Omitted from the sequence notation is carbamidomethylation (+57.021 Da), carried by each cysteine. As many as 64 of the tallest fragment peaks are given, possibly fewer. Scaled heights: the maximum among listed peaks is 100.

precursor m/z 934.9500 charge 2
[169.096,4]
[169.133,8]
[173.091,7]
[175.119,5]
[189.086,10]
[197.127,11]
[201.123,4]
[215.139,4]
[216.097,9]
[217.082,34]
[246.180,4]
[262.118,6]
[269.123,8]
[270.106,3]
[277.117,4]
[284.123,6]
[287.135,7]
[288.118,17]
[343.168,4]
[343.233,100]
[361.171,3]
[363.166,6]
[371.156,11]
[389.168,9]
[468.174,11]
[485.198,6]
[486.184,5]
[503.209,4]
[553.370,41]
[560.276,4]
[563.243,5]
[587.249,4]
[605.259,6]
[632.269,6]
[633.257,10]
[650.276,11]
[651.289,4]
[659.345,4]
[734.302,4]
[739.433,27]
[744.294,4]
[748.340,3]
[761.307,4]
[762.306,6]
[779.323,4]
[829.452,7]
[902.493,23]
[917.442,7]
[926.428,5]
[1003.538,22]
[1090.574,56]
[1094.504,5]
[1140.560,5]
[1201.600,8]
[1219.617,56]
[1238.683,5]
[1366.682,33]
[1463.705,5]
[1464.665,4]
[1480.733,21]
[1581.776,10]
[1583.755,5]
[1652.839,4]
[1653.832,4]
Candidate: SEATNFESTYGEPIPVK [99%]
Molecular formula: C83H125N19O30 | Share of listed intensity explained: 82% | Bond coverage: 12 of 16
Peak identities: 246.180 [y(2)]; 343.233 [y(3)]; 553.370 [y(5)]; 739.433 [y(7)]; 902.493 [y(8)]; 1003.538 [y(9)]; 1090.574 [y(10)]; 1219.617 [y(11)]; 1366.682 [y(12)]; 1480.733 [y(13)]; 1581.776 [y(14)]; 217.082 [b(2)]; 288.118 [b(3)]; 389.168 [b(4)]; 503.209 [b(5)]; 650.276 [b(6)]; 779.323 [b(7)]; 1201.600 [y(11)-H2O]; 1463.705 [y(13)-NH3]; 270.106 [b(3)-H2O]; 371.156 [b(4)-H2O]; 485.198 [b(5)-H2O]; 486.184 [b(5)-NH3]; 632.269 [b(6)-H2O]; 761.307 [b(7)-H2O]; 189.086 [a(2)]; 361.171 [a(4)]; 926.428 [p-NH3^2]; 169.133 [int PV-CO]; 173.091 [int AT]; 197.127 [int PV]; 216.097 [int TN]; 262.118 [int NF]; 269.123 [int ATN-H2O]; 277.117 [int FE]; 284.123 [int GEP]; 287.135 [int ATN]; 363.166 [int TNF]

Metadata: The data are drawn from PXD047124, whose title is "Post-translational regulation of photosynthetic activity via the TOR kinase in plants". Species of origin: Nicotiana benthamiana. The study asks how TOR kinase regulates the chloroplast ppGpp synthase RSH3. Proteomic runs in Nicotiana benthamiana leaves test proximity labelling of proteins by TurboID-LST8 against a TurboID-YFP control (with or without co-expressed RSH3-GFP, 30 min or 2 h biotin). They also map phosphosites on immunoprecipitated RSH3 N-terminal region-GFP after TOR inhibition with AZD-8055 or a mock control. Conditions of this sample: material: leaf; treatment: biotin labelling; time: 2 h; extract: streptavidin enrichment of biotinylated proteins. Proteolysis was carried out with trypsin. The instrument in this experiment was Q Exactive; ions were fragmented by HCD.